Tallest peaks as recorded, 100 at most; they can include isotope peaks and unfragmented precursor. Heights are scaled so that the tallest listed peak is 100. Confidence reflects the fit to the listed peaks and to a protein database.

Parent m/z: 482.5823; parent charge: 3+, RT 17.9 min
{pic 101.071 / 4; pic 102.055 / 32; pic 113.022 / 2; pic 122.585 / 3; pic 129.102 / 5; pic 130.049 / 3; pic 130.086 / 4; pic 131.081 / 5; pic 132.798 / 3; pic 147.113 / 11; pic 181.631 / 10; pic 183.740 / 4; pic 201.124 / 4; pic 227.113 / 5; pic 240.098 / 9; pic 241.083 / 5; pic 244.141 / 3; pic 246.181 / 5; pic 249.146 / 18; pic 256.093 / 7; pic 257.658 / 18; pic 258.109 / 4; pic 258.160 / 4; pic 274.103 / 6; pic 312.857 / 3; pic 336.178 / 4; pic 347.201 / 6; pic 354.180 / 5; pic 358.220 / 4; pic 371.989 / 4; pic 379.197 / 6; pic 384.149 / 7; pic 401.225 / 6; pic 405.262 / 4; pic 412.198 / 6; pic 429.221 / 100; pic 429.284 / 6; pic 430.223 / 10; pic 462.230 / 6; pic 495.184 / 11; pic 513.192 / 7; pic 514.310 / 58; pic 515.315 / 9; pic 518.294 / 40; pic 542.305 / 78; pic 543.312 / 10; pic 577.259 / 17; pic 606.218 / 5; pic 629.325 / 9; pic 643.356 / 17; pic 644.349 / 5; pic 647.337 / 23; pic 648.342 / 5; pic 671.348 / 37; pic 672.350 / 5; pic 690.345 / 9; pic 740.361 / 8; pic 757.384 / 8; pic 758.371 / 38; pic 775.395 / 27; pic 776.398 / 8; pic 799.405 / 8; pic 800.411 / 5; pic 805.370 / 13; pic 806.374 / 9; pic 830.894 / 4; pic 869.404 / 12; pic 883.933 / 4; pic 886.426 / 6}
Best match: SRANIEQEGNTVK 99%
Matched intensity: 72% | Bonds covered: 8 of 12 | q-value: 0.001 | Observed mass: 1444.725 Da | Termini: one end was not made by the enzyme
Assignments:
* 101.071 = Imm-Q
* 102.055 = Imm-E
* 129.102 = y1-H2O+
* 130.086 = y1-NH3+
* 147.113 = y1+
* 201.124 = int(TV)
* 227.113 = b2-NH3+
* 240.098 = int(EQ-H2O)
* 244.141 = b2+
* 246.181 = y2+
* 258.109 = int(EQ)
* 336.178 = b6++
* 379.197 = y7-H2O++
* 401.225 = a4+
* 412.198 = b4-NH3+
* 429.221 = b4+
* 430.223 = b4+ M+1
* 514.310 = a5+
* 515.315 = a5+ M+1
* 518.294 = y5+
* 542.305 = b5+
* 543.312 = b5+ M+1
* 629.325 = y6-H2O+
* 643.356 = a6+
* 647.337 = y6+
* 648.342 = y6+ M+1
* 671.348 = b6+
* 672.350 = b6+ M+1
* 757.384 = y7-H2O+
* 758.371 = y7-NH3+
* 775.395 = y7+
* 776.398 = y7+ M+1
* 799.405 = b7+
* 800.411 = b7+ M+1
* 886.426 = y8-H2O+

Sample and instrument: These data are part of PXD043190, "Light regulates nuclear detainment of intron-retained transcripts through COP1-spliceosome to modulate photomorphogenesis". The sample was sourced from Arabidopsis thaliana. The sample: genotype: DCS3 overexpression (HA tag); treatment: immunoprecipitation bait DCS3 (HA tag). The protease used was trypsin. Note that the data were acquired on Orbitrap Fusion with HCD fragmentation.